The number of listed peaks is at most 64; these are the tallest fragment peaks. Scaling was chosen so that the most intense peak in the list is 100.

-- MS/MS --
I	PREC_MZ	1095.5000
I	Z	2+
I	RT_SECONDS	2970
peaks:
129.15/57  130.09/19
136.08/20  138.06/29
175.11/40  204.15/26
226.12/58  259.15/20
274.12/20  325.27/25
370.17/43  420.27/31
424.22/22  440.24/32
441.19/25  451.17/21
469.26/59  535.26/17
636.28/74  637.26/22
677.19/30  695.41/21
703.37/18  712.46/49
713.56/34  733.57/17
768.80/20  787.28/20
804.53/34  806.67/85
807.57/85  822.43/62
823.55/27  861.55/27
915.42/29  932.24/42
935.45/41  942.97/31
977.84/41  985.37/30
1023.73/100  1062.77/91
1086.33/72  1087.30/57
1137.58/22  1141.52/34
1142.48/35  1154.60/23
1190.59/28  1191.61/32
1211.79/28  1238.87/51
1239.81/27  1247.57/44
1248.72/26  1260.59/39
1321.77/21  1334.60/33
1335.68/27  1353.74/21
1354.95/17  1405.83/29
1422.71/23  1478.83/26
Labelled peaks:
420.27,y4
535.26,y5
636.28,y6
822.43,y7
935.45,y8
1190.59,y11
1247.57,y12
1334.60,y13
1478.83,y15
861.55,y17++
1023.73,y20++
370.17,b4
469.26,b5
712.46,b7
129.15,y1-H2O
259.15,y2-NH3
451.17,b5-H2O
695.41,b7-NH3
915.42,a10
1086.33,parent-H2O++
637.26,y6 M+1
823.55,y7 M+1
1248.72,y12 M+1
1335.68,y13 M+1
Best candidate: SGPQVDQGSSGPASLWTDSGEK
Confidence in the match: confident, 99%
Chemical formula: C91H140N26O37
Theoretical neutral mass: 2188.9873 Da
Precursor error: -0.8 ppm
Cleavages seen: 12 of 21
Protein match: Chromosome transmission fidelity protein 18 homolog (Chtf18, Q8BIW9)
Position in protein: 858-879
Observed mass: 2188.985 Da
Order not shown by the fragments: S1-G2, P3-Q4, D6-Q7, G8-S9, P12-S14, S19-K22

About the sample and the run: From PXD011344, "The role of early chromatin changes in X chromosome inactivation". Organism of origin: Mus musculus. Sample details: strain: TX1072 female embryonic stem cell line or derived clone; material: embryonic stem cell nuclear extract; extract: anti-FLAG immunoprecipitation, on-bead digest. The digestion used trypsin. Setup: Orbitrap Fusion, HCD. Fragment masses are of low resolution, good to about 0.5 m/z.